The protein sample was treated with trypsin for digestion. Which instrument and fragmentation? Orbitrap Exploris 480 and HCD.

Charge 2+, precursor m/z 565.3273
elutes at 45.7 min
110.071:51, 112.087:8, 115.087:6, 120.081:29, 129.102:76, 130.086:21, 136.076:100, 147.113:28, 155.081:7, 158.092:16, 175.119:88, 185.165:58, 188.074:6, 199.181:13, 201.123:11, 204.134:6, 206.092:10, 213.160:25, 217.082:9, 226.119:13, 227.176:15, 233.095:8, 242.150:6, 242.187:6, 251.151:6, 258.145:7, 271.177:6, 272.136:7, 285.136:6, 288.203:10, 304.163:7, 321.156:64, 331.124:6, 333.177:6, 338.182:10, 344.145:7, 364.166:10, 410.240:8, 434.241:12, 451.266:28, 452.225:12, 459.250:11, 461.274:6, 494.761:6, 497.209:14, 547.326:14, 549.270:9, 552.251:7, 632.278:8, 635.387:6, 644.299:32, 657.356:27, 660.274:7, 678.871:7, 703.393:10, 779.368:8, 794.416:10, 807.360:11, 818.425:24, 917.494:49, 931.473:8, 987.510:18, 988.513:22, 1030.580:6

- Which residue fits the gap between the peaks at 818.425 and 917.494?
  Spacing 99.069 -> valine (V), residue mass 99.068.

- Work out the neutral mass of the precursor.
  With 1.00728 as the proton mass, (m/z − 1.00728) × 2 = 1128.640 Da.

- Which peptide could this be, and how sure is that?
  1) VIVDELKGEK | 99%

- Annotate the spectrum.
  y1 147.113 | y3 333.177 | y4 461.274 | y6 703.393 | y7 818.425 | y8 917.494 | y8++ 459.250 | y9 1030.580 | b2 213.160 | y1-H2O 129.102 | y1-NH3 130.086 | y2-H2O 258.145 | a2 185.165 | internal VDE 344.145